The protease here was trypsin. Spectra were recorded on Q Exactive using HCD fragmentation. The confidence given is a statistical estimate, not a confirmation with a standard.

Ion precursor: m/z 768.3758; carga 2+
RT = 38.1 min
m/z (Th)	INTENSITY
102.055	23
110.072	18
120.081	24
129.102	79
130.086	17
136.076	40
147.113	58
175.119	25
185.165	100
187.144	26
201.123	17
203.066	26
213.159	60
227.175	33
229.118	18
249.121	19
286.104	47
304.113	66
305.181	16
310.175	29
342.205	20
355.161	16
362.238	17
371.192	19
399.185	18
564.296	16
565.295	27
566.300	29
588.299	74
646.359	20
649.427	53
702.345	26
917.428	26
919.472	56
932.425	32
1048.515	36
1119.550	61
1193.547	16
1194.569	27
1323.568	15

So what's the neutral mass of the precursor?
(m/z − 1.00728) × 2 = 1534.737 Da.

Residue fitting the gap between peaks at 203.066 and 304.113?
Between the peaks lies a gap of 101.047, matching threonine (T), for which the residue mass is 101.048.

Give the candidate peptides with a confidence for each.
* SDTIAEGLEEESKK (0.99)

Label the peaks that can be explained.
102.055  imm E
129.102  y1-H2O
130.086  y1-NH3
147.113  y1
203.066  b2
286.104  b3-H2O
304.113  b3
362.238  y3
371.192  IAEG internal
399.185  b4-H2O
919.472  y8
1048.515  y9
1119.550  y10

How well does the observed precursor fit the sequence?
The calculated m/z equals 768.3754; accordingly, the error equals +0.5 ppm.

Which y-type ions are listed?
y1, y3, y8, y9 and y10.

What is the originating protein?
CTTNBP2 N-terminal-like protein (Naus, Q8SX68), residues 300 to 313.

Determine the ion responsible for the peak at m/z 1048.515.
At m/z 1048.515: y9, corresponding to the last 9 residues (EGLEEESKK), charge 1+.